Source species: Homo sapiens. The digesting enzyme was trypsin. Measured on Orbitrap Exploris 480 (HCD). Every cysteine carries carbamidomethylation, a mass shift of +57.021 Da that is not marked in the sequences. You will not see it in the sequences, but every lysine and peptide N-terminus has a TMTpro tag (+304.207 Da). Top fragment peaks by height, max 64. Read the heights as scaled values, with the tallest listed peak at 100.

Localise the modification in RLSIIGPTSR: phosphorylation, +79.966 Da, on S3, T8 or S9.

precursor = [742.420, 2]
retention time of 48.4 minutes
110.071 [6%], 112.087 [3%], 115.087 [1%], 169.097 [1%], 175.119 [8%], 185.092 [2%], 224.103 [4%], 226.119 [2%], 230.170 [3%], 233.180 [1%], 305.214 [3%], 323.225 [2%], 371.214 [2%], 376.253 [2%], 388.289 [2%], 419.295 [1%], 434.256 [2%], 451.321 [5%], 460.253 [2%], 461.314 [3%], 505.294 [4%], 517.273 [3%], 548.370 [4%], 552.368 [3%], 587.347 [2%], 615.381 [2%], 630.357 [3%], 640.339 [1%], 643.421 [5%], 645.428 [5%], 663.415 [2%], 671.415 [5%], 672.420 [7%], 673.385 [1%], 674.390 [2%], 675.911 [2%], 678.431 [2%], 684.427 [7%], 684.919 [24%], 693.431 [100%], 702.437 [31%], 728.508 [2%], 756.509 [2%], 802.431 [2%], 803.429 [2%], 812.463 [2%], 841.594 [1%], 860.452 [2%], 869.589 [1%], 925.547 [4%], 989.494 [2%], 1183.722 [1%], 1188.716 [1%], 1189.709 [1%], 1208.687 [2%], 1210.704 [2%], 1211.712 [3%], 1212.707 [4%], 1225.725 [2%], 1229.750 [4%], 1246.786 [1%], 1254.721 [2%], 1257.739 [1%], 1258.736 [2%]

Ion evidence (y4 at 460.253, y5 at 517.273 and y6 at 630.357) fits S3, not T8. The ions y4 at 460.253, y5 at 517.273 and y6 at 630.357 fit S3 and not S9. The peptide is RLS[+79.9663]IIGPTSR, with the modification on S3.

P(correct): 99%
Annotated peaks: imm(R-NH3) (112.087); y1 (175.119); intact tag (305.214); y4 (460.253); b1 (461.314); y5 (517.273); y6 (630.357); b3-H3PO4 (643.421); parent-H3PO4 2+ (693.431); b4-H3PO4 (756.509); y8-H3PO4 (812.463); b5-H3PO4 (869.589); y9-H3PO4 (925.547)